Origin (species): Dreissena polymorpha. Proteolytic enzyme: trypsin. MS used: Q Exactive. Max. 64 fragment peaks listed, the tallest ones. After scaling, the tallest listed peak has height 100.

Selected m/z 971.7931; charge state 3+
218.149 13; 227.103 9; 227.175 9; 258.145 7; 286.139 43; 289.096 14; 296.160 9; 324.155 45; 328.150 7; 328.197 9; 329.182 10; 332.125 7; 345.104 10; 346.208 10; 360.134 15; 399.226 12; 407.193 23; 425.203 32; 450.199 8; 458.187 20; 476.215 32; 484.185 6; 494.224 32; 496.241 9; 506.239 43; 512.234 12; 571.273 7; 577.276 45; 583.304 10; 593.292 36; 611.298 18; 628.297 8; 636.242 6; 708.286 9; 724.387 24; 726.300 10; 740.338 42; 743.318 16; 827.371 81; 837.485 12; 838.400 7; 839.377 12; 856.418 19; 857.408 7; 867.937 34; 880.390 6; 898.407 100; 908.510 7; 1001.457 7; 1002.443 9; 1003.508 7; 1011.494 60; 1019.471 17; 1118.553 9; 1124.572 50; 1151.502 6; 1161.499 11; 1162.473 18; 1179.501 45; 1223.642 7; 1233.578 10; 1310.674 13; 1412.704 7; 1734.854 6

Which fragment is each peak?
218.15 = y2 +AK; 346.21 = y3 +Q; 506.24 = y4 +C(cam); 577.28 = y5 +A; 740.34 = y6 +Y; 827.37 = y7 +S; 898.41 = y8 +A; 1011.49 = y9 +L; 1124.57 = y10 +L; 1223.64 = y11 +V; 1310.67 = y12 +S; 1734.85 = y16; 867.94 = y16++; 286.14 = b3 +DGI; 399.23 = b4 +L; 628.30 = b6 +ND; 743.32 = b7 +D; 1019.47 = b9 +IY; 1179.50 = b10 +C(cam); 328.20 = y3-H2O; 329.18 = y3-NH3; 880.39 = y8-H2O; 496.24 = b5-NH3; 726.30 = b7-NH3; 838.40 = b8-H2O; 839.38 = b8-NH3; 1001.46 = b9-H2O; 1002.44 = b9-NH3; 1161.50 = b10-H2O; 1162.47 = b10-NH3; 258.15 = a3; 1151.50 = a10; 227.10 = int PE; 227.18 = int IL; 289.10 = int C(cam)Q; 324.16 = int PPE; 328.15 = int PET; 345.10 = int NDD; 360.13 = int AC(cam)Q; 425.20 = int PPET; 458.19 = int LNDD; 484.19 = int C(cam)PPE; 512.23 = int PPETS

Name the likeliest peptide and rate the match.
1. DGILNDDIYC(cam)PPETSVLLASYAC(cam)QAK, 0.99

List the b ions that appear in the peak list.
b3, b4, b6, b7, b9 and b10.

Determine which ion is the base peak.
Peak m/z 898.407 -> y8: the last 8 residues (ASYACQAK), charge 1+.

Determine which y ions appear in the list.
y2, y3, y4, y5, y6, y7, y8, y9, y10, y11, y12 and y16.